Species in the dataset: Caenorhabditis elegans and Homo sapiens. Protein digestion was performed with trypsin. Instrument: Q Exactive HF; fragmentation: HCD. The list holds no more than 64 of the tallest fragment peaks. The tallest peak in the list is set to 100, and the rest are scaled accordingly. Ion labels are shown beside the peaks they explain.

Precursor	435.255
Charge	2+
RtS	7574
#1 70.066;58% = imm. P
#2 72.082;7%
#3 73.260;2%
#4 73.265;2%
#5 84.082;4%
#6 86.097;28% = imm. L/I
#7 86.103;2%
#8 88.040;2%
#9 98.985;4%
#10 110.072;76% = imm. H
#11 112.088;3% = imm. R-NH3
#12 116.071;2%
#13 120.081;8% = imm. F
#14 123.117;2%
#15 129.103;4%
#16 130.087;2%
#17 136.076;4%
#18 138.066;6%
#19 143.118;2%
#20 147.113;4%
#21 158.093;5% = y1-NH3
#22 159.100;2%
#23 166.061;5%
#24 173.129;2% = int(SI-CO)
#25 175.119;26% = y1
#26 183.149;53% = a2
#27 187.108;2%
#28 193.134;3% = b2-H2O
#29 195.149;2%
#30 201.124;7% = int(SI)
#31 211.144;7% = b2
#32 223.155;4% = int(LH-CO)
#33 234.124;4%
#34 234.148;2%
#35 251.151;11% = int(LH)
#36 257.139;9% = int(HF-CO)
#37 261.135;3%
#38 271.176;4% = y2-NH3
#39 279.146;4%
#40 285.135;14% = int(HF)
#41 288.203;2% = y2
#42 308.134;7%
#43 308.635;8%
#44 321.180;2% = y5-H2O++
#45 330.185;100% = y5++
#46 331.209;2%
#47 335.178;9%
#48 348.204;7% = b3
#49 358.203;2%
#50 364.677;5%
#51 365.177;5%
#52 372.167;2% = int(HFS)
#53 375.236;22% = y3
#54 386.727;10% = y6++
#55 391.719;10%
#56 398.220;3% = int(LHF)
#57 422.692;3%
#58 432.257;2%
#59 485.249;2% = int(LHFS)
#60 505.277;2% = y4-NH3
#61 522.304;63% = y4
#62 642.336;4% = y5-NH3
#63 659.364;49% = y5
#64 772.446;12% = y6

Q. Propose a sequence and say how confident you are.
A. {"PLHFSIR": 0.99}